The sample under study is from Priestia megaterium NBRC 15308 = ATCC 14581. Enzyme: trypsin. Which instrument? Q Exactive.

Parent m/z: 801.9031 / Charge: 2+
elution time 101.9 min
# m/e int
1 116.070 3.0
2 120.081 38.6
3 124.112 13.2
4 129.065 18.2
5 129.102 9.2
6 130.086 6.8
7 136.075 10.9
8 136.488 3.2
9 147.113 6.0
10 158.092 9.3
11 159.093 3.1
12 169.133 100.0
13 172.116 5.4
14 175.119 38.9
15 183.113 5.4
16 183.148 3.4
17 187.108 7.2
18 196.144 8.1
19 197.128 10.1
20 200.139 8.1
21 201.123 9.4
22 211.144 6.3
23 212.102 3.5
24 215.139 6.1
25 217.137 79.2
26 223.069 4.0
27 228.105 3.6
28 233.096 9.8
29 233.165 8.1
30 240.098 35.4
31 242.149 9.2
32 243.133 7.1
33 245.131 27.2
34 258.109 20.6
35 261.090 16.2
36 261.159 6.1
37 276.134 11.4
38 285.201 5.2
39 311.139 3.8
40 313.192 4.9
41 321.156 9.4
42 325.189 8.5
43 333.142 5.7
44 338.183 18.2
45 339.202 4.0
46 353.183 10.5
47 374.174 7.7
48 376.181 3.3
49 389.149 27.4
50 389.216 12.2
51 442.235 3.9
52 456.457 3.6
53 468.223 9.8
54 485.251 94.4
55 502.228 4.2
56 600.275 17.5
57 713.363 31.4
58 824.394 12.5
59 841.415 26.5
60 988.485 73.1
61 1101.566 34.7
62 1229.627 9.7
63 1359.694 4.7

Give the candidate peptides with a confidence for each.
IMEQLFQLDFYR
Estimated probability: 0.99
Could also be: none close

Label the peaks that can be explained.
175.119  y1+
338.183  y2+
485.251  y3+
600.275  y4+
713.363  y5+
841.415  y6+
988.485  y7+
1101.566  y8+
1229.627  y9+
245.131  b2+
374.174  b3+
502.228  b4+
158.092  y1-NH3+
321.156  y2-NH3+
468.223  y3-NH3+
824.394  y6-NH3+
217.137  a2+
233.096  int ME-CO
233.165  int LF-CO
240.098  int EQ-H2O
242.149  int QL
258.109  int EQ
261.090  int ME
261.159  int LF
276.134  int FQ
311.139  int FY
389.149  int MEQ
389.216  int QLF
120.081  F immonium
136.075  Y immonium

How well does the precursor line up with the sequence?
Against the calculated m/z of 801.9029, the error is +0.3 ppm.

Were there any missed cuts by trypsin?
None.

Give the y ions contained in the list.
y1, y2, y3, y4, y5, y6, y7, y8 and y9.

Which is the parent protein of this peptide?
Phosphoenolpyruvate carboxylase (ppc, A0A0B6AKH4), residues 547 to 558.